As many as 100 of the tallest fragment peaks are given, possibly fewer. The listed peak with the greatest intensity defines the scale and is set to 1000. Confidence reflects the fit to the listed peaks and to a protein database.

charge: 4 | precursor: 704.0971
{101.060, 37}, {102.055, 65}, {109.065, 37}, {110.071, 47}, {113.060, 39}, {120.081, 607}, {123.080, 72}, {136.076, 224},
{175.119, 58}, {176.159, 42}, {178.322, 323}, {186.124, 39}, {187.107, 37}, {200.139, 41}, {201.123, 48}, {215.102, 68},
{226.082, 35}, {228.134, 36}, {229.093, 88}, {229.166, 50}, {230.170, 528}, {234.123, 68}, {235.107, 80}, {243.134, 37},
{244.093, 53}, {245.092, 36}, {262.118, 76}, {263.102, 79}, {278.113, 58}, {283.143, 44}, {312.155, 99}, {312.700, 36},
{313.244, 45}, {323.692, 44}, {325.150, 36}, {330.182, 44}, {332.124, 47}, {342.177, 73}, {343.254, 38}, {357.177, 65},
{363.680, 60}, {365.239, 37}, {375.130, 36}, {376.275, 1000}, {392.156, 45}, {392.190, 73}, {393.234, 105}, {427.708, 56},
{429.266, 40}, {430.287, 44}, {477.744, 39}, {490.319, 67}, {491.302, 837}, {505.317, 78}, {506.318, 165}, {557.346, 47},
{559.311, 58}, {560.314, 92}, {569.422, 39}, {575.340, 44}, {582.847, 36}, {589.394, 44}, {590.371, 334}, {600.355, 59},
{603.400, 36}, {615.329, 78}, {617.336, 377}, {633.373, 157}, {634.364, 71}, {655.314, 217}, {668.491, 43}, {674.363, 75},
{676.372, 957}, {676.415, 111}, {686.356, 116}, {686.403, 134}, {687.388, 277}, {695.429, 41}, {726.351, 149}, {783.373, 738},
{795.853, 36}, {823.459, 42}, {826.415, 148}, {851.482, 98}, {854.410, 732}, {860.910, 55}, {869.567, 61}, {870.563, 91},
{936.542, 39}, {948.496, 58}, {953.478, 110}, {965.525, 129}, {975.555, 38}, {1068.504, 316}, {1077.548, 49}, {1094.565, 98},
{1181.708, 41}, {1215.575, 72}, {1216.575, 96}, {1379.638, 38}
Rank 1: (+229.16)-YLC(+45.99)AGAVDFYNNLENFNVDK(+229.16)
Confidence in the match: near certain, 99%
Alternatives: -
Matched intensity: 64%
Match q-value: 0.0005
Taxon: Mus musculus
Measured neutral mass: 2812.359 Da
Assignments:
102.055 immonium E
120.081 immonium F
136.076 immonium Y
187.107 int(VD-CO)
200.139 int(NL-CO)
215.102 int(VD)
226.082 int(EN-H2O)
228.134 int(NL)
229.093 int(NN)
230.170 tag ion
234.123 int(NF-CO)
235.107 int(DF-CO)
243.134 int(LE)
244.093 int(EN)
262.118 int(NF)
263.102 int(DF)
278.113 int(YN)
342.177 int(NNL)
357.177 int(NLE)
365.239 a1
376.275 y1
392.156 int(YNN)
393.234 b1
491.302 y2
506.318 b2
590.371 y3
655.314 b3
686.403 y4-H2O
687.388 y4-NH3
726.351 b4
783.373 b5
826.415 a6
851.482 y5
854.410 b6
948.496 y6-NH3
953.478 b7
965.525 y6
1068.504 b8
1077.548 y7-NH3
1094.565 y7
1215.575 b9
1216.575 b9 isotope

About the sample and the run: The sample material stems from Mus musculus. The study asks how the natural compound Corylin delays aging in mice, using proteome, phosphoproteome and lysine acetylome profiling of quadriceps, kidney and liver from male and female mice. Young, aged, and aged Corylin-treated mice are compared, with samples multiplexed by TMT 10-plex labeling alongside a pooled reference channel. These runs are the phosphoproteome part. Conditions of this sample: strain: C57BL/6J; material: quadriceps muscle; extract: TiO2 phosphopeptide enrichment (acetyl-lysine flow-through); sex: female; mixed groups: young, aged, aged + Corylin, pooled reference. The protease used was trypsin. Instrument used: Orbitrap Fusion Lumos.